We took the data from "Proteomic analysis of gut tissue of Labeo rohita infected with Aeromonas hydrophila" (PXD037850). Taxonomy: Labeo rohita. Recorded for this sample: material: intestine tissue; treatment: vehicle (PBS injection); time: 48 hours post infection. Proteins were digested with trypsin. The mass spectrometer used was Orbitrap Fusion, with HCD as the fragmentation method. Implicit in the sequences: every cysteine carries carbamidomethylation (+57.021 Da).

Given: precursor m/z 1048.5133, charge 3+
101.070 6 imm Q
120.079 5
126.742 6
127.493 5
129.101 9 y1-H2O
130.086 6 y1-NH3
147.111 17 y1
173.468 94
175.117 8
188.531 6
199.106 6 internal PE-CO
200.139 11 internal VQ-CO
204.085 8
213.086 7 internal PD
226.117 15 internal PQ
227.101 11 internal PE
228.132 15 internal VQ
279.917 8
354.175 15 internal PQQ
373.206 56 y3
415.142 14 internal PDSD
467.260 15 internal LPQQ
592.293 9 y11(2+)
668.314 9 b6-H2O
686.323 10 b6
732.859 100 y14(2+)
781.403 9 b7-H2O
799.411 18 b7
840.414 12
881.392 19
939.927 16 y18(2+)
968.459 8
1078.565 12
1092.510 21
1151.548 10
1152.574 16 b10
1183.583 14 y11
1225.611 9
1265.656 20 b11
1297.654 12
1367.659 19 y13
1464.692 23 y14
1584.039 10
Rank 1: LTVQEDLPQQLPDSDPPSPAESSPEIPEK [0.90]
Modified residues: none; Chemical formula: C136H215N33O52; Calculated mass: 3142.5194 Da; Precursor mass error: -0.4 ppm; Share of listed intensity explained: 65%; Backbone bonds with an ion: 9 of 28; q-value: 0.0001; Protein: Pre-B-cell leukemia transcription factor-interacting protein 1 (H4Q32_006445, A0ABQ8LRS6); Residues: 455-483; Precursor neutral mass: 3142.518 Da; Residues the ladder does not order: L1-D6, P8-Q10, P12-D15, P17-S18, P19-I26, P27-E28